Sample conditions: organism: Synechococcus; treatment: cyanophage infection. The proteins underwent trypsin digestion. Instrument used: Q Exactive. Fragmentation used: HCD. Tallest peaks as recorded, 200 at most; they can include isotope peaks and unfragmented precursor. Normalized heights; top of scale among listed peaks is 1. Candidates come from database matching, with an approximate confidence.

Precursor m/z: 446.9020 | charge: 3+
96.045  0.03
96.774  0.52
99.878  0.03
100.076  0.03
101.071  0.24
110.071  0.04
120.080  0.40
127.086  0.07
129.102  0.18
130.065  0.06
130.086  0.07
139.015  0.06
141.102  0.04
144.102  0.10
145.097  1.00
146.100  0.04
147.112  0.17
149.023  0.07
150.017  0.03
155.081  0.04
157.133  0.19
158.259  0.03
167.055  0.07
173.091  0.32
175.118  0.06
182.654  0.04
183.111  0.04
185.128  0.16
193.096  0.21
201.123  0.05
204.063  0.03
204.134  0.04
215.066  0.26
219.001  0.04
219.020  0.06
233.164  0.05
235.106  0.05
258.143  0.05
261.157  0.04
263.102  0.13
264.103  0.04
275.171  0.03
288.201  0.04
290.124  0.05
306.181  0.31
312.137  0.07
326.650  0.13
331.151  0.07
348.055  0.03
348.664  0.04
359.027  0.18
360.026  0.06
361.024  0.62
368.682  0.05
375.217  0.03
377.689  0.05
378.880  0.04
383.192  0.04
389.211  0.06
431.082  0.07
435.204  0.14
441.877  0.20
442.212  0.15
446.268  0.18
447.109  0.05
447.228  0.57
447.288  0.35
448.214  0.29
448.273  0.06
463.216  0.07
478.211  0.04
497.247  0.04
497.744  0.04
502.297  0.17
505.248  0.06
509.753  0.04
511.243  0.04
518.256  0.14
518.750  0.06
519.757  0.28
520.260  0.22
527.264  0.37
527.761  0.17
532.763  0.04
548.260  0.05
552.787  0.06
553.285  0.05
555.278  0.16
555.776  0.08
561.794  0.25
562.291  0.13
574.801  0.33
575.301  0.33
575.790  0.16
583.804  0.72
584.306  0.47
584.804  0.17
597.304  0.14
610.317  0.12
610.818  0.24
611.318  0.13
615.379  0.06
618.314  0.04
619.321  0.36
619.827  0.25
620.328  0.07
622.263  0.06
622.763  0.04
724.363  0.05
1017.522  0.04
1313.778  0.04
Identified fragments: 147.112 = y1 +K | 275.171 = y2 +Q | 389.211 = y3 +N | 502.297 = y4 +L | 615.379 = y5 +I | 435.204 = y7++ +D(+37.95)T | 527.264 = y9++ +AI | 583.804 = y10++ +I | 619.321 = y11++ +A | 173.091 = b2 +TA | 129.102 = y1-H2O | 130.086 = y1-NH3 | 258.143 = y2-NH3 | 518.256 = y9-H2O++ | 518.750 = y9-NH3++ | 574.801 = y10-H2O++ | 610.317 = y11-H2O++ | 155.081 = b2-H2O | 145.097 = a2 | 101.071 = imm(Q) | 146.100 = a2 iso1 | 527.761 = y9++ iso1 | 575.301 = y10-H2O++ iso1 | 584.306 = y10++ iso1 | 584.804 = y10++ iso2 | 619.827 = y11++ iso1 | 620.328 = y11++ iso2
Interpretation: TAIAIDTILNQK plus a calcium ion in place of two protons (+37.947 Da), site not determined 90%
Precursor neutral mass: 1337.684 Da